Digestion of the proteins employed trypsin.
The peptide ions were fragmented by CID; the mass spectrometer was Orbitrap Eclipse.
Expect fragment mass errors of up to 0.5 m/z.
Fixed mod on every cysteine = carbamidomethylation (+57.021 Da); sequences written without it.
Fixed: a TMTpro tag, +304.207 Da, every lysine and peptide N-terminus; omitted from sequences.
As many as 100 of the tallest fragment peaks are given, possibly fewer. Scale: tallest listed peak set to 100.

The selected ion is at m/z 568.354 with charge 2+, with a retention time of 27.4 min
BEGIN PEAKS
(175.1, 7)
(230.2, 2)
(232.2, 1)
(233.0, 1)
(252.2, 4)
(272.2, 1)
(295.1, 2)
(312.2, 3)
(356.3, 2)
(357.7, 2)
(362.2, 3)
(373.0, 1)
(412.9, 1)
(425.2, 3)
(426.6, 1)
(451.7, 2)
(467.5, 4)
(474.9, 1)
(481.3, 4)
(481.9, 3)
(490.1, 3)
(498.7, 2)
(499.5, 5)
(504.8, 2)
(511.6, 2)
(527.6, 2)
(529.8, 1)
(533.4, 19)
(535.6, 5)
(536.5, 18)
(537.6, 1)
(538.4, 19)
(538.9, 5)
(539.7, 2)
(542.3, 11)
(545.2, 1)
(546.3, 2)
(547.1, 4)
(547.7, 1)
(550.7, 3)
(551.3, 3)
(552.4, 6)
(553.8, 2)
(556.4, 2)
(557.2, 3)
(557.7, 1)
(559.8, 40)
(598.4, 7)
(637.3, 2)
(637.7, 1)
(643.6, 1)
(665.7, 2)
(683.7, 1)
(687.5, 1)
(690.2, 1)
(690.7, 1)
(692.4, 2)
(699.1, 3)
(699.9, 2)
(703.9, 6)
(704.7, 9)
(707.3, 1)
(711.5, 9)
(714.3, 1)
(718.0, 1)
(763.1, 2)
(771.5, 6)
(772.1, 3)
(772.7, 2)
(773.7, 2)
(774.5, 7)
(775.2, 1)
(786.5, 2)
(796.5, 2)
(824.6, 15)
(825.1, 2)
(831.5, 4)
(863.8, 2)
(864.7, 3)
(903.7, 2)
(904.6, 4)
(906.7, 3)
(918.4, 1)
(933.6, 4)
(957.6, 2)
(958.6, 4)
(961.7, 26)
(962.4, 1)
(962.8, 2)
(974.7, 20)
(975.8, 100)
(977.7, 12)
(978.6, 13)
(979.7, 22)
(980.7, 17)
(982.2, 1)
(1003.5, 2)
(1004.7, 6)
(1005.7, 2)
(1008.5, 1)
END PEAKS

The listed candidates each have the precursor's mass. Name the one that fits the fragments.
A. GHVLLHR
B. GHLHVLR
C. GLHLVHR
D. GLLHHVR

Option A.

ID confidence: 0.99
Peak identities:
175.1 → y1
312.2 → y2
362.2 → b1
425.2 → y3
481.3 → b2-H2O
499.5 → b2
538.4 → y4
559.8 → parent-H2O++
598.4 → b3
711.5 → b4
774.5 → y6
824.6 → b5
933.6 → a6
961.7 → b6